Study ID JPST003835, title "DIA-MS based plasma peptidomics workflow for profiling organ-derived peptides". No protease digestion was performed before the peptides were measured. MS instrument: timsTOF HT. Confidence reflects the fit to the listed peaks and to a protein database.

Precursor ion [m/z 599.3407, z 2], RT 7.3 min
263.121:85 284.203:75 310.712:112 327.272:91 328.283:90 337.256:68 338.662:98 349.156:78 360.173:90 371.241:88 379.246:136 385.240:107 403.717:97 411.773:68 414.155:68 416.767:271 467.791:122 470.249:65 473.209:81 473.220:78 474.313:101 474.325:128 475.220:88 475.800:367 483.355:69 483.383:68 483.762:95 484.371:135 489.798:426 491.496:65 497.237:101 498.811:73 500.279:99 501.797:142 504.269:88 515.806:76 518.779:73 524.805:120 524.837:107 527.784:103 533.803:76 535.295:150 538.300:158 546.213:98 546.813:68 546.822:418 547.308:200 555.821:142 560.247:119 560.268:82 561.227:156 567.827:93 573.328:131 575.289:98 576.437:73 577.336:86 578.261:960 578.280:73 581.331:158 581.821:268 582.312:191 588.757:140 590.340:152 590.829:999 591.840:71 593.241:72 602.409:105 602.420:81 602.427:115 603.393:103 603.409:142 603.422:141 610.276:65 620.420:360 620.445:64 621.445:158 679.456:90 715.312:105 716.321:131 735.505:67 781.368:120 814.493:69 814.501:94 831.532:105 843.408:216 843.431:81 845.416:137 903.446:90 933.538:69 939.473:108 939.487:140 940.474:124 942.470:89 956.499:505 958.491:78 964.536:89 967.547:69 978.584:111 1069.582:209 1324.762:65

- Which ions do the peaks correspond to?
  y5 578.261
y6 +H 715.312
y7 +K 843.408
y8 +I 956.499
y9 +I 1069.582
y9(2+) 535.295
b5 620.420
b5(2+) 310.712
b7 +PN 831.532
b8 +F 978.584
b8(2+) 489.798
b9(2+) +N 546.822
y3-18 349.156
y5-18 560.247
y5-17 561.227
y8-17 939.473
b3-18 337.256
b5-18 602.409
b5-17 603.393
b7-17 814.493
b9-17(2+) 538.300
a3 327.272
precursor-18(2+) 590.340
precursor-17(2+) 590.829
int. IKH 379.246
y8-17 iso1 940.474

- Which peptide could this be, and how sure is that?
  - KIIKHPNFNS | 0.99

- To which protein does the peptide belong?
  Trypsin-4 (Try4, Q9R0T7), residues 92 to 101; number of other genes with the same peptide: 1.

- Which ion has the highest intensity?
  Assignment for m/z 590.829: precursor-17(2+), i.e. the whole peptide after loss of ammonia.

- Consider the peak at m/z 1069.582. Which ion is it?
  Peak m/z 1069.582 -> y9: the last 9 residues (IIKHPNFNS), charge 1+.

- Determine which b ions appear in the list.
  b5, b7, b8 and b9.